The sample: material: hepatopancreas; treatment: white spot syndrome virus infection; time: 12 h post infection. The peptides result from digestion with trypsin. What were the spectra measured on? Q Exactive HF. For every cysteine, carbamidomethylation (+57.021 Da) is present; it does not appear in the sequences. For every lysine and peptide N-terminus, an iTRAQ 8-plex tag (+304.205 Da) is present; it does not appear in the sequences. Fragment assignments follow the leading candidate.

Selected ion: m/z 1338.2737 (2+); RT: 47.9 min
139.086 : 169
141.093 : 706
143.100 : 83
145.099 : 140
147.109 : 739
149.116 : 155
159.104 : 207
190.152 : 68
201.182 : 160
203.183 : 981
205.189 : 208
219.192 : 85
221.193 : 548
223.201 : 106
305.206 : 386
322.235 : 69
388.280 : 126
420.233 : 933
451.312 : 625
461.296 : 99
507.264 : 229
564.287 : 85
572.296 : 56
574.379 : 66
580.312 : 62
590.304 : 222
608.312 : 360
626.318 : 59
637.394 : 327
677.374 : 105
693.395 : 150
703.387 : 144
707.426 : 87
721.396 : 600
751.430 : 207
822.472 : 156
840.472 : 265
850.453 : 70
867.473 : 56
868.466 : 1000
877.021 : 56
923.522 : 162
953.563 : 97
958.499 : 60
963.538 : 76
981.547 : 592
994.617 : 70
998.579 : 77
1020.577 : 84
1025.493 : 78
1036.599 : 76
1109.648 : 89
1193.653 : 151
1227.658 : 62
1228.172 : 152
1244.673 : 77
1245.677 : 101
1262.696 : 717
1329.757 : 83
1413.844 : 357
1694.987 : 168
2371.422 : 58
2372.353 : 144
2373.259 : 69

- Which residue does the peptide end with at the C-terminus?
  That is lysine (K).

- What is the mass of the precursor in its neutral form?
  With 1.00728 as the proton mass, (m/z − 1.00728) × 2 = 2674.533 Da.

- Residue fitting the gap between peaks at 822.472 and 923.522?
  Difference 101.050, in line with threonine (T) (residue mass 101.048).

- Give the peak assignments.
  420.233: b_1
451.312: y_1
507.264: b_2
580.312: a_3
590.304: b_3-H2O
608.312: b_3
637.394: y_2
703.387: b_4-H2O
707.426: b_7(2+)
721.396: b_4
751.430: y_3
822.472: y_4
840.472: a_5
850.453: b_5-H2O
868.466: b_5
877.021: b_10(2+)
923.522: y_5
963.538: b_6-H2O
981.547: b_6
1036.599: y_6
1244.673: y_8-H2O
1245.677: y_8-NH3
1262.696: y_8
1329.757: p-NH3(2+)
1413.844: b_7
1694.987: y_9

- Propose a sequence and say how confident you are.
  DSTLFIKPELTANWK - secure